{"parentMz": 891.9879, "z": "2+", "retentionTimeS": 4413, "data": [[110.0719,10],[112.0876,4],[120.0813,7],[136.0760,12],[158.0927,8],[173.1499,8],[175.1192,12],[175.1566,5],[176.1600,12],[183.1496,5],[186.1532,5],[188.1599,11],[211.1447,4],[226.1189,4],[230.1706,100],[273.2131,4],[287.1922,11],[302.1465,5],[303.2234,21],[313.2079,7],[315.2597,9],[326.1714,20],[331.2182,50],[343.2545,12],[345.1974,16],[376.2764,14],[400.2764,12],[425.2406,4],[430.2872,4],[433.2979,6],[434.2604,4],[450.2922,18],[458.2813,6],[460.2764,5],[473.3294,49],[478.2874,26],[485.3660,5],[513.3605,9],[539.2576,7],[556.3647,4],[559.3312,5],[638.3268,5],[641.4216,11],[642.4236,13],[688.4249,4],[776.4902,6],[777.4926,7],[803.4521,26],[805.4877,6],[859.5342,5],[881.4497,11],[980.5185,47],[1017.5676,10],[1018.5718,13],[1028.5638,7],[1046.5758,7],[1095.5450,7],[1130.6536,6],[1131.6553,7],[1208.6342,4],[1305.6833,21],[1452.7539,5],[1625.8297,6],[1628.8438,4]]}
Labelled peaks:
- Imm-R-NH3, 112.0876
- Imm-F, 120.0813
- Imm-Y, 136.0760
- y1-NH3, 158.0927
- y1, 175.1192
- int. PL-CO, 183.1496
- int. PL, 211.1447
- cleaved tag, 230.1706
- y3-NH3, 302.1465
- a1, 303.2234
- int. PLD, 326.1714
- b1, 331.2182
- int. PLDV, 425.2406
- a2, 450.2922
- b2-H2O, 460.2764
- b2, 478.2874
- y5, 539.2576
- y6, 638.3268
- b4, 688.4249
- b5, 803.4521
- y9, 881.4497
- y10, 980.5185
- b8-H2O, 1028.5638
- b8, 1046.5758
- y11, 1095.5450
- y12, 1208.6342
- y13, 1305.6833
- y14, 1452.7539
Peptide call: [TMT6plex]-TFPLDVGSVVGYSGR, probability 99%
Intensity explained: 58%
Bond coverage: 10 of 14
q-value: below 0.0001
Observed mass: 1781.961 Da
Residues the ladder does not order: G7-S8, G11-G14

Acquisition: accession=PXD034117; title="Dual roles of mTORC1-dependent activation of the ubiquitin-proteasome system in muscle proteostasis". Material from Mus musculus was analysed. Sample details: material: skeletal muscle. Proteins were digested with trypsin. Spectrometer: Q Exactive HF.